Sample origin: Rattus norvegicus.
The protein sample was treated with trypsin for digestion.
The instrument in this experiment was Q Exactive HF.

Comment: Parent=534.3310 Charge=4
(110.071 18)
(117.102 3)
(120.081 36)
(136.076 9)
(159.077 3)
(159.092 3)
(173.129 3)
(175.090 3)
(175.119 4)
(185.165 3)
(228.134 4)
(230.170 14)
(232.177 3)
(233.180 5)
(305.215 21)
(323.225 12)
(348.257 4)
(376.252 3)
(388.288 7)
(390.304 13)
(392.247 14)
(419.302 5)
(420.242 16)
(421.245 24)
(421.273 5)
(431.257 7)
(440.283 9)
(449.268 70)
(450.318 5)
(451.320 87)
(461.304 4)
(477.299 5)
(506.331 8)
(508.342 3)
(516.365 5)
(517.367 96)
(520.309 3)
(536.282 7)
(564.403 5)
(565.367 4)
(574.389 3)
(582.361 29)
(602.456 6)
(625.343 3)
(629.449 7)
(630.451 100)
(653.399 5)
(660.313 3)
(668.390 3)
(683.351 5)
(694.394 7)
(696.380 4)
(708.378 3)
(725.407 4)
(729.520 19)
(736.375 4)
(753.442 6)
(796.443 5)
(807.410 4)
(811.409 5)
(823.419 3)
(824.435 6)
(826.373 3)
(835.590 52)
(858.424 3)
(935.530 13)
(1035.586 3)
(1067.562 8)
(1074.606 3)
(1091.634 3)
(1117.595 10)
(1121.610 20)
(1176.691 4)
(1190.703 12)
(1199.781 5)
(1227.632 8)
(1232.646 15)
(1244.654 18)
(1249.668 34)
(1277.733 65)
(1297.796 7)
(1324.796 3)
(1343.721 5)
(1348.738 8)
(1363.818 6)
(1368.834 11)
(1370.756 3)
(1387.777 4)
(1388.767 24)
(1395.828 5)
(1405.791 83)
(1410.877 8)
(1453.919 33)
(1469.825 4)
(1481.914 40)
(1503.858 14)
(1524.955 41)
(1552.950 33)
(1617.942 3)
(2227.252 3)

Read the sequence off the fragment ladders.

The precursor's neutral mass is 2133.295 Da, given m/z 534.3310 and charge 4+.

y series | from C-terminus | start H2O + H+ (19.018):
y1 451.320: +432.302 = K(+304.21)
y2 582.361: +131.041 = M
y3 653.399: +71.038 = A
y? 935.530: +282.131 = a gap that this step does not resolve
y? 1091.634: +156.104 = R
y? 1190.703: +99.069 = V
y? 1277.733: +87.030 = S
y? 1405.791: +128.058 = Q
y? 1617.942: +212.151 = possibly L/I + V
Intact peptide (MH+) less the final y ion: 516.36 = possibly L/I + V, after taking off the terminal +304.21

b series, reading in from the N-terminus, initial value a proton (1.007):
b2 517.367: +516.360 = possibly L/I + V, after taking off the terminal +304.21
b3 630.451: +113.084 = L/I
b4 729.520: +99.069 = V
b? 1199.781: +470.261 = a gap that this step does not resolve
b? 1410.877: +211.096 = possibly N + P
b? 1481.914: +71.037 = A
b? 1552.950: +71.036 = A
The whole peptide (MH+ - H2O) lies 563.34 above the last b ion, matching possibly K(+304.21) + M

These singly charged ions give only part of the sequence: <516.360>LVQSVR<211.096>AAMK[TMTpro]. Any L could be I.

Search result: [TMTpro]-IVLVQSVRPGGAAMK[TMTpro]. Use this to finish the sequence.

[TMTpro]-IV weighs 516.360, for the gap of 516.360.
PGG weighs 211.096, for the gap of 211.096.
Calculated mass 2133.295 Da; observed 2133.295 Da.

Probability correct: 99%
Assigned peaks: VQ internal 228.134 | tag ion 305.215 | a1+ 390.304 | y1+ 451.320 | b2+ 517.367 | y2+ 582.361 | a3+ 602.456 | b3+ 630.451 | y3+ 653.399 | y11-H2O++ 694.394 | b4+ 729.520 | y7+ 935.530 | y8-NH3+ 1074.606 | y8+ 1091.634 | y9+ 1190.703 | b8+ 1199.781 | y10+ 1277.733 | y11-H2O+ 1387.777 | y11-NH3+ 1388.767 | y11+ 1405.791 | b11+ 1410.877 | a12+ 1453.919 | b12+ 1481.914 | a13+ 1524.955 | b13+ 1552.950 | y13+ 1617.942